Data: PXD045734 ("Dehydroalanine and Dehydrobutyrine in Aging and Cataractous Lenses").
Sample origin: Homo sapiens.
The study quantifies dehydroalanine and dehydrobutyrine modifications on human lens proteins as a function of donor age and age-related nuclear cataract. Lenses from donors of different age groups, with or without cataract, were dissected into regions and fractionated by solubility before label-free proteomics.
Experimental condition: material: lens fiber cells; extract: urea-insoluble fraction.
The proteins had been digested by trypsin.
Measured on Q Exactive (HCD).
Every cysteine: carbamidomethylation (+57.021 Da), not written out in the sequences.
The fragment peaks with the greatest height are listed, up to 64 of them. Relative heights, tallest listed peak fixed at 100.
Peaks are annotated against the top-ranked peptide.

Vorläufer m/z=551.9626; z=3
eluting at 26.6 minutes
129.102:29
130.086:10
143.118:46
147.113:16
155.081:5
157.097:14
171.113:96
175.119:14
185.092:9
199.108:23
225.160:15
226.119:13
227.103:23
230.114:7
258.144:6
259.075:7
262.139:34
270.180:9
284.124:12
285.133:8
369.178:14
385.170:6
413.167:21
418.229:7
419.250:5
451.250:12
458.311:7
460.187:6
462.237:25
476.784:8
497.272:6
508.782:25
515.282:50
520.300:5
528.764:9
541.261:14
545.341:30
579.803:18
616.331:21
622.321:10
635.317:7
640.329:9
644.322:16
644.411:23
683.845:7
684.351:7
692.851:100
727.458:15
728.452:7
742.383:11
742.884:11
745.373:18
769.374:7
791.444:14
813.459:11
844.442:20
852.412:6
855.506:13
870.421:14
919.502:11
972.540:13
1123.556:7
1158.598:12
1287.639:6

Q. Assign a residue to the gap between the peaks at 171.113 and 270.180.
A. The peaks are 99.067 apart, matching valine (V) with residue mass 99.068.

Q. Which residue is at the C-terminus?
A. K, lysine.

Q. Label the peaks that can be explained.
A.
- y1 +K, 147.113
- y2 +D, 262.139
- y4 +GV, 418.229
- y5 +P, 515.282
- y5^2, 258.144
- y6 +T, 616.331
- y7 +E, 745.373
- y8 +V, 844.442
- y9 +K, 972.540
- y11 +GE, 1158.598
- y11^2, 579.803
- y12 +E, 1287.639
- y12^2, 644.322
- y13^2 +P, 692.851
- y13^3, 462.237
- y14^2 +V, 742.383
- b2 +VA, 171.113
- b3 +V, 270.180
- y1-H2O, 129.102
- y1-NH3, 130.086
- y5-H2O, 497.272
- y12-H2O^2, 635.317
- y13-H2O^2, 683.845
- a2, 143.118
- int(PG), 155.081
- int(GV), 157.097
- int(TP), 199.108
- int(PE), 227.103
- int(PEG), 284.124
- int(PGVD), 369.178
- int(ETPG), 385.170
- int(PEGE), 413.167
- int(PEGEK), 541.261
- int(PEGEKV), 640.329
- y13-H2O^2+i, 684.351
- y14^2+i, 742.884

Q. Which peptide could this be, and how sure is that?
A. VAVPEGEKVETPGVDK
Reliability: confident, 99%